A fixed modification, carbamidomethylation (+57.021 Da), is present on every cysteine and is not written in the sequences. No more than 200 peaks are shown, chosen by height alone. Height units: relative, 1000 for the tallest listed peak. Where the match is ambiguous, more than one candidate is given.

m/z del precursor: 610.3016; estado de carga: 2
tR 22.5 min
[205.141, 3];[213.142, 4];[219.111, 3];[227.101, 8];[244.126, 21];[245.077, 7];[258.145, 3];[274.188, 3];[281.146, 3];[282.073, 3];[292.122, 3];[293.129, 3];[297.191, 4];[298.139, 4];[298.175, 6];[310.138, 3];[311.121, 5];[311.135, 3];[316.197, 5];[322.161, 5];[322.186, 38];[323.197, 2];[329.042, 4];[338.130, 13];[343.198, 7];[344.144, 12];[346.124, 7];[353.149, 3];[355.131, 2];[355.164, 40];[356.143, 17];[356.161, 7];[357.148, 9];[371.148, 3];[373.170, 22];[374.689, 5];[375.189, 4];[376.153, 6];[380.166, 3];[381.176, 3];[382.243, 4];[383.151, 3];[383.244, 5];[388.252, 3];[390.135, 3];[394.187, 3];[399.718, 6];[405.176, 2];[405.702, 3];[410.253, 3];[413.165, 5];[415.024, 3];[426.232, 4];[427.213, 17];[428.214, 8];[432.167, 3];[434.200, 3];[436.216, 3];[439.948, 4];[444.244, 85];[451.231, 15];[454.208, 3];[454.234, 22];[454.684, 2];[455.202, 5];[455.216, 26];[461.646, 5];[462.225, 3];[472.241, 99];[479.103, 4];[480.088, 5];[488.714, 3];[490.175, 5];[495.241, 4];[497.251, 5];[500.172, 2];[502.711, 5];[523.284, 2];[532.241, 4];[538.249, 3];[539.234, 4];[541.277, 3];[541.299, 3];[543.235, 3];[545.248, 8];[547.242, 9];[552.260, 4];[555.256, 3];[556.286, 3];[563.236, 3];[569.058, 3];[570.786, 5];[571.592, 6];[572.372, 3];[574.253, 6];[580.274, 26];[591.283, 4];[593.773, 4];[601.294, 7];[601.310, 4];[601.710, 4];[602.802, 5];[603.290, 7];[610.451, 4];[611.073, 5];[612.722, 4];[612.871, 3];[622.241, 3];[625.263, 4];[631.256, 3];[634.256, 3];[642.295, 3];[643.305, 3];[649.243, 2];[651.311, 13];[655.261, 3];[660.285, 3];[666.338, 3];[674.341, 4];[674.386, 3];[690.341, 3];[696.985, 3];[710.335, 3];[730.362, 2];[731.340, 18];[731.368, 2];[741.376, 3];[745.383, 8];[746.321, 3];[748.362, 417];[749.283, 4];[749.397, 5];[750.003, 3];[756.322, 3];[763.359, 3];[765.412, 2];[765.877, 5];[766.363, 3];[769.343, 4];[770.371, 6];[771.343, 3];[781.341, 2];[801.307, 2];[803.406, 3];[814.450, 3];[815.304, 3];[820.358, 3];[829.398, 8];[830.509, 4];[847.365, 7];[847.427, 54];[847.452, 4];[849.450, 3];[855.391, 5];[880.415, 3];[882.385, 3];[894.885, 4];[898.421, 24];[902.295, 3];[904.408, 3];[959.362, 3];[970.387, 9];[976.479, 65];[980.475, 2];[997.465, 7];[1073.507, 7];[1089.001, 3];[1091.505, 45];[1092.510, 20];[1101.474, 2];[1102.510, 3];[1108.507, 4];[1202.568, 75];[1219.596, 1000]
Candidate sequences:
#1 KDEVPAEEFR - 99%
Formula: C53H82N14O19 | Share of listed intensity explained: 77% | Bond coverage: 8 of 9 | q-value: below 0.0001 | Source protein: Isoleucine--tRNA ligase (ileS, Q9AAA5) | Position in protein: 129-138 | Organism: Caulobacter vibrioides | Observed mass: 1218.589 Da | Order taken from the database: F9-R10
Identified fragments:
1219.60: precursor
748.36: y6
472.24: b4
444.24: a4
976.48: y8
847.43: y7
1091.51: y9
355.16: b3-H2O
322.19: y2
455.22: b4-NH3
580.27: y4
898.42: b8
454.23: b4-H2O
373.17: b3
244.13: b2
1092.51: y9 13C
731.34: y6-NH3
356.14: b3-NH3
451.23: y3
651.31: y5
344.14: int(DEV)
357.15: b3-NH3 13C
227.10: b2-NH3
245.08: int(DE)
1073.51: y9-H2O
601.29: precursor-H2O++
574.25: int(PAEEF)
374.69: y6++
552.26: b5-NH3
298.14: int(PAE)
375.19: y6++ 13C
563.24: y4-NH3
434.20: y3-NH3
880.42: b8-H2O
730.36: y6-H2O

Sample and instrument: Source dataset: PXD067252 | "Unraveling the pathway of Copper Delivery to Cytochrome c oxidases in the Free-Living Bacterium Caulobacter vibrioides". Species sampled: Caulobacter vibrioides NA1000. enzyme=trypsin. Measured on timsTOF Pro.